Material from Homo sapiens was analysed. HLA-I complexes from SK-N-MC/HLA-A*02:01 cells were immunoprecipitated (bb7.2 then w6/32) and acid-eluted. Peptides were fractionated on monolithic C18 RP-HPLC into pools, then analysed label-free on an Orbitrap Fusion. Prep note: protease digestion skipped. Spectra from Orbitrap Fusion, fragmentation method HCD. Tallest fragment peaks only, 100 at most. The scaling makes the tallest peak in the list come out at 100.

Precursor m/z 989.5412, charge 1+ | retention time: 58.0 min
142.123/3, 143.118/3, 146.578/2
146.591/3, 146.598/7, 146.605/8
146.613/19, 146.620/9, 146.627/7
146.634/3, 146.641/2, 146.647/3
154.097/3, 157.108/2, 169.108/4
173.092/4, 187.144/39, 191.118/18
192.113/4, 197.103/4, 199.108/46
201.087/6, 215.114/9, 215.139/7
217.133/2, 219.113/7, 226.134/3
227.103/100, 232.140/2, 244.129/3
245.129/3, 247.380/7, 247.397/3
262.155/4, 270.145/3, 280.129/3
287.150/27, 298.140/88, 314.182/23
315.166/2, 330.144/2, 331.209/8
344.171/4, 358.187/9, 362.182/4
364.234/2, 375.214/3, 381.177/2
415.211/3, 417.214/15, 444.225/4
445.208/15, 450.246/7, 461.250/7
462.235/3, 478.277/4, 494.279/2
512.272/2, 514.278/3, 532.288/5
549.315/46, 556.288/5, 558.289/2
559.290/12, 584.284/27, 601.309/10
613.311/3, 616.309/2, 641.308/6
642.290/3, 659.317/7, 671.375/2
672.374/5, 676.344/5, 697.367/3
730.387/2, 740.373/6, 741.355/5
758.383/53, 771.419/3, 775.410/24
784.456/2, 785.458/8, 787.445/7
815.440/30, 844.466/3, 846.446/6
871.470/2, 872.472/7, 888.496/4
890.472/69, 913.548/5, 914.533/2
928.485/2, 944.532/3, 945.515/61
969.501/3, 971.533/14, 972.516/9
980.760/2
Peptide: TIPEAFRGV (almost certain)
Modifications: none; Elemental formula: C45H72N12O13; Calculated monoisotopic mass: 988.5342 Da; Mass error: -0.3 ppm; Share of listed intensity explained: 36%; Bonds covered: 6 of 8; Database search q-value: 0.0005
Labelled peaks:
* 187.144 = a2
* 215.139 = b2
* 280.129 = internal-PEA-H2O
* 298.140 = internal-PEA
* 331.209 = y3
* 375.214 = internal-AFR
* 445.208 = internal-PEAF
* 461.250 = y4-NH3
* 478.277 = y4
* 512.272 = b5
* 532.288 = y5-NH3
* 549.315 = y5
* 601.309 = internal-PEAFR
* 758.383 = y7-NH3
* 775.410 = y7
* 787.445 = a7
* 815.440 = b7
* 871.470 = y8-NH3
* 888.496 = y8
* 971.533 = prec-H2O
* 972.516 = prec-NH3